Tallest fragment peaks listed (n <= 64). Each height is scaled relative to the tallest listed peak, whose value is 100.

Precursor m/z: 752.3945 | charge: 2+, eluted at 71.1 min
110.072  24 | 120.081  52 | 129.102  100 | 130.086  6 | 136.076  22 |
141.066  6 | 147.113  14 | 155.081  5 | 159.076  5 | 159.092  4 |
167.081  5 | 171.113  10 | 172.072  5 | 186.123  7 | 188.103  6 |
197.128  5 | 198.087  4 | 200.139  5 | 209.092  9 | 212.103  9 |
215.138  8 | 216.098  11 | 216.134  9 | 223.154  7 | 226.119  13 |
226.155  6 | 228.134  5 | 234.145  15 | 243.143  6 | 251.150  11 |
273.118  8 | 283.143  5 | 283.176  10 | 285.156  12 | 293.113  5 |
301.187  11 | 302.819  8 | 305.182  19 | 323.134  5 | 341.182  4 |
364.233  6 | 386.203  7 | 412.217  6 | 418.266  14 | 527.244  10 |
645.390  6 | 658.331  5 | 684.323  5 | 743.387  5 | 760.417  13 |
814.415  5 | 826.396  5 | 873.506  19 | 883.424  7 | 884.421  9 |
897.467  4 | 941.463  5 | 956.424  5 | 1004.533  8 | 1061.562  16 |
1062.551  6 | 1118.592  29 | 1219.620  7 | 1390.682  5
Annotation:
y1 +K: 147.11
y2 +S: 234.15
y3 +A: 305.18
y4 +L: 418.27
y6 +NI: 645.39
y7 +D: 760.42
y8 +L: 873.51
y9 +M: 1004.53
y10 +G: 1061.56
y11 +G: 1118.59
y12 +T: 1219.62
y14 +GN: 1390.68
b2 +IG: 171.11
b3 +N: 285.16
b4 +T: 386.20
y1-H2O: 129.10
y1-NH3: 130.09
y2-H2O: 216.13
y13-H2O++: 658.33
b10-NH3: 956.42
p-H2O++: 743.39
int TGG-H2O: 198.09
int TGG: 216.10
int GNT: 273.12
Possible identities: {"IGNTGGMLDNILASK": "secure"}
Calculated monoisotopic mass: 1502.7763 Da; Mass error: -1.2 ppm; Share of listed intensity explained: 50%; Measured neutral mass: 1502.774 Da; Stretches of unproven order: N10-I11

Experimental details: Organism(s): Mus musculus. Conditions of this sample: strain: NRAS-mutated mouse melanoma cells; material: cultured melanoma cells; medium: HAM F-12 with 10% fetal bovine serum; extract: anti-ARAF immunoprecipitation, on-bead tryptic digest. Protein cleavage by trypsin. Acquired on Q Exactive HF-X with HCD.